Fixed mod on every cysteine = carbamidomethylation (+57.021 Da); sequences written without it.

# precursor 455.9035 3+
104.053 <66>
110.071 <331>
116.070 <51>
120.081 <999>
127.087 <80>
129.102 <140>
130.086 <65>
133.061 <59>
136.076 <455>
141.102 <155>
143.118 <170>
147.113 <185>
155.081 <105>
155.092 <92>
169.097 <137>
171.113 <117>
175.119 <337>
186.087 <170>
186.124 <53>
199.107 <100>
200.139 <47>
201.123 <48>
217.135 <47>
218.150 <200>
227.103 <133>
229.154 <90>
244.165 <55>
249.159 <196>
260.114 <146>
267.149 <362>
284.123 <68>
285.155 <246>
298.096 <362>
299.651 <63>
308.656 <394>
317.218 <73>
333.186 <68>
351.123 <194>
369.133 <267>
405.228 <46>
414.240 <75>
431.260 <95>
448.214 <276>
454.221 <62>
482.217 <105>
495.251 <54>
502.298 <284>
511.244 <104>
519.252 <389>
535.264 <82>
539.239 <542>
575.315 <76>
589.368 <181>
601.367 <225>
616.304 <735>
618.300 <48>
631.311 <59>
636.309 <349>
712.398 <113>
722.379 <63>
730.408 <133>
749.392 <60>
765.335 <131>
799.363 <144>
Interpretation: HCALGPEVANVAK
Confidence: near certain, 99%
Modifications: only the fixed ones
Calculated monoisotopic mass: 1364.6871 Da
Matched intensity: 36%
Protein: Polymeric immunoglobulin receptor (PIGR, P01833)
Location: 256-268
Species: Homo sapiens
Neutral mass: 1364.689 Da
Peptide ends: one end was not made by the enzyme
Order taken from the database: H1-C2
Assigned peaks: immonium H at 110.071 | y1-H2O at 129.102 | y1-NH3 at 130.086 | y1 at 147.113 | y2-H2O at 200.139 | y2-NH3 at 201.123 | y2 at 218.150 | internal-GPE at 284.123 | internal-VAN at 285.155 | b2 at 298.096 | y3 at 317.218 | b3-H2O at 351.123 | b3 at 369.133 | y8-H2O^2 at 405.228 | y4 at 431.260 | a4 at 454.221 | b4 at 482.217 | y5 at 502.298 | a5 at 511.244 | b5 at 539.239 | y6 at 601.367 | y7-H2O at 712.398 | y7 at 730.408 | b7 at 765.335

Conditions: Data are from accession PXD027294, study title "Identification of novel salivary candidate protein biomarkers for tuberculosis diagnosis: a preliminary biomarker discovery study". The sample was taken from Homo sapiens. The sample: material: saliva. The digest was prepared with trypsin. Measured on Q Exactive (HCD).